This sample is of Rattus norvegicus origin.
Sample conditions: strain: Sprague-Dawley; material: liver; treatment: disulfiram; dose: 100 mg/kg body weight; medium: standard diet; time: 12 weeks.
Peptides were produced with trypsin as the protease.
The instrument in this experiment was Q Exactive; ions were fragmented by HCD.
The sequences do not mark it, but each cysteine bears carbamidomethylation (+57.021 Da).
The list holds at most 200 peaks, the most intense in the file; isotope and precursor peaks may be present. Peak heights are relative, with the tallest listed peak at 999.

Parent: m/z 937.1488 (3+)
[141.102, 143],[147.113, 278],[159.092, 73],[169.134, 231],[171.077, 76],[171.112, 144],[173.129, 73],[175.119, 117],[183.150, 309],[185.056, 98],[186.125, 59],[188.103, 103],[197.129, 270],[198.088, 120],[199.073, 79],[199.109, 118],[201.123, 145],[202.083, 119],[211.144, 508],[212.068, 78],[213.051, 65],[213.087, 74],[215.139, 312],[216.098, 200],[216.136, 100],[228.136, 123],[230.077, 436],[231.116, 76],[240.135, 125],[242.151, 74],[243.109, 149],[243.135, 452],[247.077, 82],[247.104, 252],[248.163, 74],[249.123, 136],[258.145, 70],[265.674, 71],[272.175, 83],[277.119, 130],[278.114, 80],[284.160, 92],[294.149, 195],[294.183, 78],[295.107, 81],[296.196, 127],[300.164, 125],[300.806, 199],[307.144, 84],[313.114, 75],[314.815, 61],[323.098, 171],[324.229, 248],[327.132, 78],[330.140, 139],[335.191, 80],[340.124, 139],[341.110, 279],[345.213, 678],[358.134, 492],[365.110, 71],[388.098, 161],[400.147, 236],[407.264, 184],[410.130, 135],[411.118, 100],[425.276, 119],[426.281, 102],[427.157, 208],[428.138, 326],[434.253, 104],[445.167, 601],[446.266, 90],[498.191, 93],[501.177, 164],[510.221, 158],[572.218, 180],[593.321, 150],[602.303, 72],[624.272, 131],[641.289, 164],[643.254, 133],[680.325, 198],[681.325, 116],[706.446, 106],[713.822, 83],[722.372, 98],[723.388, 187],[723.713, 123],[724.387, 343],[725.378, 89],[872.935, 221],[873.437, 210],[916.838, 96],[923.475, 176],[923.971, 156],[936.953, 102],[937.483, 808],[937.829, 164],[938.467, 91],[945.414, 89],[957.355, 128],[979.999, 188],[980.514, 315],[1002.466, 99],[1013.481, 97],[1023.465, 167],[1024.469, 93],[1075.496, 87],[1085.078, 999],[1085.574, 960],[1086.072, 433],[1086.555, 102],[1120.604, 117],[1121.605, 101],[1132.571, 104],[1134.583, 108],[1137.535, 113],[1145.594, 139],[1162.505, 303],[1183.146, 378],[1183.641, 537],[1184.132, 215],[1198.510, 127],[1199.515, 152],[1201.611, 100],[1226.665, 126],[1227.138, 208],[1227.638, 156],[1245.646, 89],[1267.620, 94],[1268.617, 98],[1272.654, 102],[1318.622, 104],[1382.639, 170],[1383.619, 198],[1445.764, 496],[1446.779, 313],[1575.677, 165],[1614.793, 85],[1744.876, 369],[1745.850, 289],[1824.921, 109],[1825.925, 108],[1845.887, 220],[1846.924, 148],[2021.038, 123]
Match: DNQSPVPIITPSDPIDREIEFTPTK (almost certain, 99%)
Modifications: none | Monoisotopic mass: 2808.4182 Da | Cleavages seen: 16 of 24
Ion assignments: y_1 (147.113); int PV-CO (169.134); int TP-CO (171.112); int PI-CO (183.150); int QS-CO (188.103); int PV (197.129); int QS-H2O (198.088); int TP (199.109); a_2 (202.083); int PI (211.144); b_2-H2O (212.068); b_2-NH3 (213.051); int DP (213.087); int IT (215.139); int QS (216.098); b_2 (230.077); int NQ (243.109); int EI (243.135); y_2 (248.163); int FT (249.123); int EF (277.119); int SPV (284.160); int PVP (294.183); int PII (324.229); a_3 (330.140); b_3-H2O (340.124); b_3-NH3 (341.110); y_3 (345.213); b_3 (358.134); int PVPI (407.264); int PIIT (425.276); b_4-H2O (427.157); b_4-NH3 (428.138); b_4 (445.167); y_4 (446.266); y_5 (593.321); b_6-NH3 (624.272); b_6 (641.289); y_6 (722.372); y_12++ (723.388); y_15++ (872.935); y_15++ isotope (873.437); b_17++ (923.475); b_17++ isotope (923.971); y_17++ (979.999); y_19++ (1085.078); y_19++ isotope (1085.574); y_19++ 2nd isotope (1086.072); y_9 (1120.604); y_9 isotope (1121.605); b_11-NH3 (1145.594); y_21++ (1183.146); y_21++ isotope (1183.641); y_22++ (1226.665); b_23-H2O++ (1272.654); y_12 (1445.764); y_12 isotope (1446.779); y_15 (1744.876); y_16 (1845.887)